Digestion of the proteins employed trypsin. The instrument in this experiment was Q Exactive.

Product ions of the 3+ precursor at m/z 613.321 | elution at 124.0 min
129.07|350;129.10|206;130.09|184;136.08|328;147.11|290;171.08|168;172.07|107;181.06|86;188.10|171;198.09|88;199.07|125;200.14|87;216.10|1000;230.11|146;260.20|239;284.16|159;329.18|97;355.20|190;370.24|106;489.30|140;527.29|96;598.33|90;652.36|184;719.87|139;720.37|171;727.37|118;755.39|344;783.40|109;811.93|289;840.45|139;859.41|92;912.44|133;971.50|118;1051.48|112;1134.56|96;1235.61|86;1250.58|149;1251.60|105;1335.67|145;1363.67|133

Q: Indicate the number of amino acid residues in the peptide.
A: It contains 15 residues.

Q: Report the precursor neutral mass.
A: 1836.941 Da = 3 × (m/z − 1.00728).

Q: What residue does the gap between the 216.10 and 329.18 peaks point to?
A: The gap is 113.08, which matches leucine or isoleucine (L/I), residue mass 113.08.

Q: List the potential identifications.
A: TNLAQRIEEMYTQIK
Confidence: 0.99
Also possible: n/a

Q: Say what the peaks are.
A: b2 216.10, y12++ 755.39, immonium Y 136.08, y1 147.11, y13++ 811.93, y2 260.20, y1-H2O 129.10, y5 652.36, y1-NH3 130.09, y11++ M+1 720.37, a2 188.10, internal TQ 230.11, y4 489.30, y11++ 719.87, y7 912.44, b2-NH3 199.07, y6 783.40, y3-H2O 370.24, b3 329.18, internal QRIE 527.29, b2-H2O 198.09

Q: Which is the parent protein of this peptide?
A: Apolipoprotein A-I (apoa1, O42175), residues 64 to 78; it is shared, with other genes numbering 1.

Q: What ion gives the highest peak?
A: The annotation at m/z 216.10 is b2, which stands for the first 2 residues (TN), charge 1+.

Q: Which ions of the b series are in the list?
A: b2 and b3.